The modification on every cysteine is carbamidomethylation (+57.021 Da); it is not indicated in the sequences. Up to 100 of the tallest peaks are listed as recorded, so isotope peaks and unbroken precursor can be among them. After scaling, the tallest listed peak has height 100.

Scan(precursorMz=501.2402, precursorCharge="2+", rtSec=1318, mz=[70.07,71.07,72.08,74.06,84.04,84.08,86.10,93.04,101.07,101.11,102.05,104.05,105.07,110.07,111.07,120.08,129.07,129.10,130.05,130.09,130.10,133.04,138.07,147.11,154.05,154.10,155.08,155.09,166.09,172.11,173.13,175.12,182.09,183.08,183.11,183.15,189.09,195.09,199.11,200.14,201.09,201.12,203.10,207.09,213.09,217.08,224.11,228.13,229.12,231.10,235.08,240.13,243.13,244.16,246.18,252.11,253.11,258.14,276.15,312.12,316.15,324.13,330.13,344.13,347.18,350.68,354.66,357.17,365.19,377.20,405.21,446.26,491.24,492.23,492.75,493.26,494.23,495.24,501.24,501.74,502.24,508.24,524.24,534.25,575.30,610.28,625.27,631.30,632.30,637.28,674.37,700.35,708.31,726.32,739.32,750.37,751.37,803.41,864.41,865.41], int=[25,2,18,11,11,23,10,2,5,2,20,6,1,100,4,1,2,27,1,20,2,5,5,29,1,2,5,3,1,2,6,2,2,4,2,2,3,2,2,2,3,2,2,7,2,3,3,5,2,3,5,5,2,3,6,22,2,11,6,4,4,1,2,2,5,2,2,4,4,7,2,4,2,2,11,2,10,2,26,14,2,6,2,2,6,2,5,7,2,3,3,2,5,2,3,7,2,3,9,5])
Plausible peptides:
* HNLEMTEK: 99%
Mods: none; Molecular formula: C41H68N12O15S; Calculated monoisotopic mass: 1000.4648 Da; Explained intensity: 69%; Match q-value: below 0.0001; From protein: Cofilin-1-like (LOC115596464, A0A671YQQ7); Position in protein: 128-135; Precursor neutral mass: 1000.466 Da; Order taken from the database: none
Identified fragments: 74.06 [T immonium], 84.04 [E-H2O immonium], 84.08 [K-NH3 immonium], 86.10 [L/I immonium], 101.11 [K immonium], 102.05 [E immonium], 104.05 [M immonium], 110.07 [H immonium], 111.07 [H immonium+i], 129.10 [y1-H2O], 130.09 [y1-NH3], 130.10 [y1-H2O+i], 147.11 [y1], 200.14 [NL-CO internal], 203.10 [TE-CO internal], 213.09 [TE-H2O internal], 224.11 [a2], 228.13 [NL internal], 231.10 [TE internal], 235.08 [b2-NH3], 243.13 [LE internal], 252.11 [b2], 253.11 [b2+i], 258.14 [y2-H2O], 276.15 [y2], 347.18 [b3-H2O], 354.66 [b6-H2O²⁺], 357.17 [NLE internal], 365.19 [b3], 377.20 [y3], 492.23 [parent-H2O²⁺], 494.23 [b4], 495.24 [b4+i], 501.24 [parent²⁺], 501.74 [parent²⁺+i], 502.24 [parent²⁺+2i], 508.24 [y4], 625.27 [b5], 637.28 [y5], 708.31 [b6-H2O], 726.32 [b6], 750.37 [y6], 751.37 [y6+i], 864.41 [y7], 865.41 [y7+i]

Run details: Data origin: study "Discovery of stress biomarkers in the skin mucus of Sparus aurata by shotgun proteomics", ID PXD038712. Sampled organism(s): Sparus aurata. Sample details: material: skin mucus; treatment: hypoxia. Enzymatic digestion was performed using trypsin. Instrument used: Q Exactive.